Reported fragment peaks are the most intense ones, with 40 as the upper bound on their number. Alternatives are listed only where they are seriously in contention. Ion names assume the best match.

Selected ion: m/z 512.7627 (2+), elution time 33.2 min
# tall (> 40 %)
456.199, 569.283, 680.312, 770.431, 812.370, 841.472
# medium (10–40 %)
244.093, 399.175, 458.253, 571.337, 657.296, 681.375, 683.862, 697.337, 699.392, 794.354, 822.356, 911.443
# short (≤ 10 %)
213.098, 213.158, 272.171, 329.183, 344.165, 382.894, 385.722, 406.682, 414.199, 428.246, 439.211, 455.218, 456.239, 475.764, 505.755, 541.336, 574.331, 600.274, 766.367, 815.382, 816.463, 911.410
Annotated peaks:
mz,ion
213.098,y2
399.175,y3
456.199,y4
569.283,y5
697.337,y6
812.370,y7
406.682,y7++
911.443,y8
213.158,b2
456.239,b4
680.312,y6-NH3
794.354,y7-H2O
439.211,b4-NH3
428.246,a4
244.093,int(DQ)
414.199,int(DQIG)
Possible identities: {"LVDQIGWGH": 0.99}
Molecular formula: C47H69N13O13
Monoisotopic mass: 1023.5138 Da
Precursor error: -2.9 ppm
Bonds covered: 7 of 8
Taxon: Caulobacter vibrioides
Observed mass: 1023.511 Da
Residues the ladder does not order: G8-H9

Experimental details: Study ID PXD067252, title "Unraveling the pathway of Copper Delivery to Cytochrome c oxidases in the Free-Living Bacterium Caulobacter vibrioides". Sample species: Caulobacter vibrioides NA1000. Experimental condition: strain: NA1000; material: whole cells. The proteins underwent trypsin digestion. The instrument in this experiment was timsTOF Pro.